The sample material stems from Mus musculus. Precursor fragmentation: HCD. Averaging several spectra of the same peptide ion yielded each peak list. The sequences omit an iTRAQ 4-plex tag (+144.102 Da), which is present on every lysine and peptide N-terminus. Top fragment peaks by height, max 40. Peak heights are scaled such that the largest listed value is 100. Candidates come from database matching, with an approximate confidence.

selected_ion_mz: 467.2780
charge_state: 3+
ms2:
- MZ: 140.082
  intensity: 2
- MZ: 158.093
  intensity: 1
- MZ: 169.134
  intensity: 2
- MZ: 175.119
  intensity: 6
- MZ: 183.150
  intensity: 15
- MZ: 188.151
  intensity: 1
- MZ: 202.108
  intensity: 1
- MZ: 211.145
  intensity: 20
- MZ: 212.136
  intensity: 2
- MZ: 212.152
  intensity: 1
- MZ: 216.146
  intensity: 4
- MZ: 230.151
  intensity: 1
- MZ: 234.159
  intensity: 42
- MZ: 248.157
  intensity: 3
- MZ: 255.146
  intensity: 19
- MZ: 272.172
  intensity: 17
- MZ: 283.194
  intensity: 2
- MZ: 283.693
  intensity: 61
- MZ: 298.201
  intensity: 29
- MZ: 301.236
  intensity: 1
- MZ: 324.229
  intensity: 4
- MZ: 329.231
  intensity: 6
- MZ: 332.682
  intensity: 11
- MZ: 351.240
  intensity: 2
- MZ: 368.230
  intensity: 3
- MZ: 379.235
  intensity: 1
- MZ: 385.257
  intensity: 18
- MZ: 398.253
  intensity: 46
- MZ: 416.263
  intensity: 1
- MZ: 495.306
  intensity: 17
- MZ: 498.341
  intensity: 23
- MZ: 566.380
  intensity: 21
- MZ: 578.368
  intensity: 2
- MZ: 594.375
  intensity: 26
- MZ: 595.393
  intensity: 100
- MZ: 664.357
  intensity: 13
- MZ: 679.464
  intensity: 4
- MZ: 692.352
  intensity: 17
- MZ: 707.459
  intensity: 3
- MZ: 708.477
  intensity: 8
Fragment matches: 175.119 [y1], 272.172 [y2], 385.257 [y3], 498.341 [y4], 595.393 [y5], 298.201 [y5++], 708.477 [y6], 216.146 [b1], 329.231 [b2], 692.352 [b5], 158.093 [y1-NH3], 255.146 [y2-NH3], 368.230 [y3-NH3], 578.368 [y5-NH3], 398.253 [b3-H3PO4], 495.306 [b4-H3PO4], 594.375 [b5-H3PO4], 707.459 [b6-H3PO4], 188.151 [a1], 301.236 [a2], 664.357 [a5], 183.150 [int IP-CO], 211.145 [int IP], 324.229 [int IPI]
Best candidate: ALS[Phospho]PVIPIIPR [near certain]
Modifications: phosphorylation on S3 | Elemental formula: C60[13C]3H111N15[15N]O17P | Calculated monoisotopic mass: 1398.8122 Da | Matched intensity: 72% | Taxon: Mus musculus | Order taken from the database: S3-V5